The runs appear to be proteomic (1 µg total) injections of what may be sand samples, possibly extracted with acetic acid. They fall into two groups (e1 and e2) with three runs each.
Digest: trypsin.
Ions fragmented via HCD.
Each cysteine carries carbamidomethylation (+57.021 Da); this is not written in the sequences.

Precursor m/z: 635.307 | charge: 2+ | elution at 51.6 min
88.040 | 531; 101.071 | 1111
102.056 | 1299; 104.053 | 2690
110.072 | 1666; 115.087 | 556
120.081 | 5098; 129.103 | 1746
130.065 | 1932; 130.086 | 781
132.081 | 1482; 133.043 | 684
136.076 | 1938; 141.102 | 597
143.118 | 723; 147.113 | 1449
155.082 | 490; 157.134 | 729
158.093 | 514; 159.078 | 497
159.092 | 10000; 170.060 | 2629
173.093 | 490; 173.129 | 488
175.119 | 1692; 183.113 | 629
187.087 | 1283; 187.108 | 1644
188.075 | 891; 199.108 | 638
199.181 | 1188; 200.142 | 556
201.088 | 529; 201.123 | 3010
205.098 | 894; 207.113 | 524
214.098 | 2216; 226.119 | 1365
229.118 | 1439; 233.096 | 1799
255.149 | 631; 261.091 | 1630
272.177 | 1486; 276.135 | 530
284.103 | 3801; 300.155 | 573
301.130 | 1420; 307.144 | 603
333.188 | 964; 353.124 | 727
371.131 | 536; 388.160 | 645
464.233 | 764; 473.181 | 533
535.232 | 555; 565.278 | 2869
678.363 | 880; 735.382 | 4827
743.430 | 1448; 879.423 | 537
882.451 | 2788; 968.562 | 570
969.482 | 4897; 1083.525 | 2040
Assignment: WNSFGITMGTR (prob. 0.99)
Monoisotopic mass: 1268.5972 Da
Share of listed intensity explained: 52%
Bonds covered: 9 of 10
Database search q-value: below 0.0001
Neutral mass: 1268.599 Da
Residues whose order the peaks leave open: G9-T10
Fragment ions: [(104.053, "Imm-M"), (120.081, "Imm-F"), (158.093, "y1-NH3+"), (159.078, "internal-GT"), (159.092, "Imm-W"), (175.119, "y1+"), (205.098, "internal-FG"), (233.096, "internal-TM"), (284.103, "b2-NH3+"), (301.130, "b2+"), (333.188, "y3+"), (371.131, "b3-NH3+"), (388.160, "b3+"), (464.233, "y4+"), (535.232, "b4+"), (565.278, "y5+"), (678.363, "y6+"), (735.382, "y7+"), (882.451, "y8+"), (969.482, "y9+"), (1083.525, "y10+")]